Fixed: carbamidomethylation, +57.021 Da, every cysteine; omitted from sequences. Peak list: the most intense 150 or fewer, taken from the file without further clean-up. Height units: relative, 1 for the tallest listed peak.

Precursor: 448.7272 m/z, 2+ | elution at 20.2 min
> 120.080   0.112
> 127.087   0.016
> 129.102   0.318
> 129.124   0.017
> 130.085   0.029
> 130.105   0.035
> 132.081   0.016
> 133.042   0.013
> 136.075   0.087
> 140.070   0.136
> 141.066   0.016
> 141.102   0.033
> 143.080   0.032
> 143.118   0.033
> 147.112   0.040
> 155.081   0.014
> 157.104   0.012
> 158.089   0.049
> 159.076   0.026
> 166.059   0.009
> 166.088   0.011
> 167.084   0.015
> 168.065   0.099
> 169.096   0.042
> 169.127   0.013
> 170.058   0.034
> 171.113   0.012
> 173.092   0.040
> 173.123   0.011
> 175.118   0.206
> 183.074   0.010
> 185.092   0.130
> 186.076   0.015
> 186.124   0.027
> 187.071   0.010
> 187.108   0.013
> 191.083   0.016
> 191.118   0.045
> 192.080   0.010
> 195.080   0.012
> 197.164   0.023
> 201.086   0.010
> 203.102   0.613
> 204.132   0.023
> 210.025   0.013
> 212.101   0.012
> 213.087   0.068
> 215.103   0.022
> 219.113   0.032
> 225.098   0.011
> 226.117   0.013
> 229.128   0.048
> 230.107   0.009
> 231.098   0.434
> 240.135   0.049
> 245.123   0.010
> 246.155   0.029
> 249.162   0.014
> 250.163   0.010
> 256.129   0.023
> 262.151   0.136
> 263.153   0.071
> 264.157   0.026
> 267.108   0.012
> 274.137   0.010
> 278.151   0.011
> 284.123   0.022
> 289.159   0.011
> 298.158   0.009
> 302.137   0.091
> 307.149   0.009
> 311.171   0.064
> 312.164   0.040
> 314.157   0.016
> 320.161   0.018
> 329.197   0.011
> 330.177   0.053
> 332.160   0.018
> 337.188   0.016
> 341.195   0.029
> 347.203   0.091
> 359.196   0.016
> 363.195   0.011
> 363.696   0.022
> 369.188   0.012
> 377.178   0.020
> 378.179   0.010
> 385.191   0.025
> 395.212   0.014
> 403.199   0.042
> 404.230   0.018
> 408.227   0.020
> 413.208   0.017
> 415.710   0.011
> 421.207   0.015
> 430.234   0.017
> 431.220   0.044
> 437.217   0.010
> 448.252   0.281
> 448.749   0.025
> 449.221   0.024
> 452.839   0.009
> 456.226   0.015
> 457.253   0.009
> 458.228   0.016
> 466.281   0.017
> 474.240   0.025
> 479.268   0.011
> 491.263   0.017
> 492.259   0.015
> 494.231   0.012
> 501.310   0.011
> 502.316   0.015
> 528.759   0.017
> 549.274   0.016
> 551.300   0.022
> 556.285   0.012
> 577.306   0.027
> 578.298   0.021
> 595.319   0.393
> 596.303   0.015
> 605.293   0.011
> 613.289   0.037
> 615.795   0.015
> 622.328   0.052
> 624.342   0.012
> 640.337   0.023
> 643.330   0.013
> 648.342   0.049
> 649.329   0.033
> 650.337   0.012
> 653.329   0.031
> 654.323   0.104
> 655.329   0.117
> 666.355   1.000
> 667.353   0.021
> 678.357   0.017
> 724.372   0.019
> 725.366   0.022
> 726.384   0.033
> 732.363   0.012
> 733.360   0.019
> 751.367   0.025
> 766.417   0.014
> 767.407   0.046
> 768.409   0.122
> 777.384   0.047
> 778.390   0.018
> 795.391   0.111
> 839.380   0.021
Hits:
* TEAFTTAR - 99%
PTMs: none
Elemental formula: C38H61N11O14
Mass error: -0.1 ppm
Share of listed intensity explained: 51%
Bond coverage: 6 of 7
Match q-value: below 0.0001
Protein's organism: Mus musculus
Residues the ladder does not order: F4-T5
Matched peaks: y1 (175.118); y2 (246.155); y3 (347.203); y5 (595.319); y6 (666.355); y7 (795.391); b2 (231.098); b3 (302.137); y1-NH3 (158.089); y2-NH3 (229.128); y3-H2O (329.197); y3-NH3 (330.177); y4-NH3 (431.220); y5-H2O (577.306); y5-NH3 (578.298); y5-H2O++ (289.159); y6-H2O (648.342); y6-NH3 (649.329); y7-H2O (777.384); b2-H2O (213.087); b3-H2O (284.123); a2 (203.102); a3 (274.137); TA-H2O internal (155.081); TA internal (173.092); AF-CO internal (191.118); EA internal (201.086); AF internal (219.113); AFT internal (320.161); AFTT internal (421.207); immonium F (120.080); y6-NH3 iso1 (650.337); y6 iso1 (667.353); y7-H2O iso1 (778.390)

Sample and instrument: The sample comes from Mus musculus. Recorded for this sample: material: liver; extract: carbamyl-lysine peptide immunoenrichment. Proteins were digested with trypsin. Measured on Orbitrap Fusion Lumos (HCD).